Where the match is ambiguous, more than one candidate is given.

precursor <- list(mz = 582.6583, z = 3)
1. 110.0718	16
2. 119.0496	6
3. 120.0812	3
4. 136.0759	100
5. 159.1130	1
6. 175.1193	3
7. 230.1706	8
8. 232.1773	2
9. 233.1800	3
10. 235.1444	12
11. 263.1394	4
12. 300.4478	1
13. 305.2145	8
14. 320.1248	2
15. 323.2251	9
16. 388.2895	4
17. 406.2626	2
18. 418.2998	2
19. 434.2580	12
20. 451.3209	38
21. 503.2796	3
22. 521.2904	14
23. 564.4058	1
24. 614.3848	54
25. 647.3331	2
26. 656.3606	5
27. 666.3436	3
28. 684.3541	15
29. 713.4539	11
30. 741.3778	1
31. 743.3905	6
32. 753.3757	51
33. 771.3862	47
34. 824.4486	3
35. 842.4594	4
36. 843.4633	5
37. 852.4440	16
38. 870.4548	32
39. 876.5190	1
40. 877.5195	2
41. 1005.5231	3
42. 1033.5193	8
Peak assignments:
y1 +K[TMTpro]	451.32
y2 +Y	614.38
y3 +V	713.45
y4 +Y	876.52
b1 +[TMTpro]-E	434.26
b2 +S	521.29
b3 +Y	684.35
b4 +S	771.39
b5 +V	870.45
b6 +Y	1033.52
b2-H2O	503.28
b3-H2O	666.34
b4-H2O	753.38
b5-H2O	852.44
a1	406.26
a3	656.36
a4	743.39
a5	842.46
a6	1005.52
internal-VY-CO	235.14
internal-VY	263.14
imm(Y)	136.08
whole tag	305.21
First choice: [TMTpro]-ESYSVYVYK[TMTpro] (near certain)
Modified residues: a TMTpro tag on the N-terminus and a TMTpro tag on K9; Chemical formula: C70[13C]14H126N12[15N]4O23; Share of listed intensity explained: 86%; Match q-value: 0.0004; Observed mass: 1744.953 Da; Stretches of unproven order: none

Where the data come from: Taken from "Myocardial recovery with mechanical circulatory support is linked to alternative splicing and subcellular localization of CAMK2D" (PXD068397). Taxon: Homo sapiens. Proteolysis: trypsin. The measurements were made on Q Exactive HF-X. Fragment m/z values are singly charged equivalents where a charge could be assigned, and as recorded otherwise.